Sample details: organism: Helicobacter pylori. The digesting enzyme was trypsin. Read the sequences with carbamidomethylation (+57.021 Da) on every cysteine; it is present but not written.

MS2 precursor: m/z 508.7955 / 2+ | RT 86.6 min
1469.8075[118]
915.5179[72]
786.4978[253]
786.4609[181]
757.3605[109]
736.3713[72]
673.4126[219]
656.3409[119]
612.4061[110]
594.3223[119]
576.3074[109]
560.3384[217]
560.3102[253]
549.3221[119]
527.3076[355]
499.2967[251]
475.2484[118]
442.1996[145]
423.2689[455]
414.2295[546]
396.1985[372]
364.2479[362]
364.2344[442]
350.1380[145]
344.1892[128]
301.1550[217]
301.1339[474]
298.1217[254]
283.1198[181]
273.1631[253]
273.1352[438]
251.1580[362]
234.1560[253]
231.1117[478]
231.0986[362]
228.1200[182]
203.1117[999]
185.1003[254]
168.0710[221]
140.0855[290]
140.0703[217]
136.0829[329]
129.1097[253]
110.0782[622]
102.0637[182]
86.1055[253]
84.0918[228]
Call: TELIHYIK
Estimated confidence: fairly high
Modifications: none
Chemical formula: C48H77N11O13
Calculated mass: 1015.5702 Da
Error: +6.1 ppm
Matched intensity: 11%
Protein: Phosphoenolpyruvate synthase (ppsA, P56070)
Measured neutral mass: 1015.576 Da
Peaks accounted for: 560.3102 [y4], 673.4126 [y5], 786.4978 [y6], 915.5179 [y7], 231.0986 [b2], 594.3223 [b5], 576.3074 [b5-18]